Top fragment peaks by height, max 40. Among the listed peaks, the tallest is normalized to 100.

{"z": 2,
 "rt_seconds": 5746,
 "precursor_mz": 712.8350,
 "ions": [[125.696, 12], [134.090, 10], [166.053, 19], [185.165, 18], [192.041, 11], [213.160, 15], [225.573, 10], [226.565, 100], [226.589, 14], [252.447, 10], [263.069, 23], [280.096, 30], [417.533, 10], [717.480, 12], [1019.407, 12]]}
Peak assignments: 166.053 y1 +M[+15.9949], 280.096 y2 +N, 213.160 b2 +VI, 263.069 y2-NH3, 185.165 a2
Peptide call: VIEEAVDEFLNM[+15.9949]
Chance of being right: 0.90
Elemental formula: C62H97N13O23S | Precursor error: +0.9 ppm | Explained intensity: 34% | Protein match: Oligoendopeptidase, pepF/M3 family (SAMN02745226_01250, A0A1M7SUY4) | Protein's organism: Fervidobacterium gondwanense | Order not fixed by the main ion series: V1-I2, E3-L10

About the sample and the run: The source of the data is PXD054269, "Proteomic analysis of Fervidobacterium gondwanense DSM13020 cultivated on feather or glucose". Organism(s): Fervidobacterium gondwanense DSM 13020. Protease for the digest: trypsin. The instrument in this experiment was Orbitrap Exploris 480.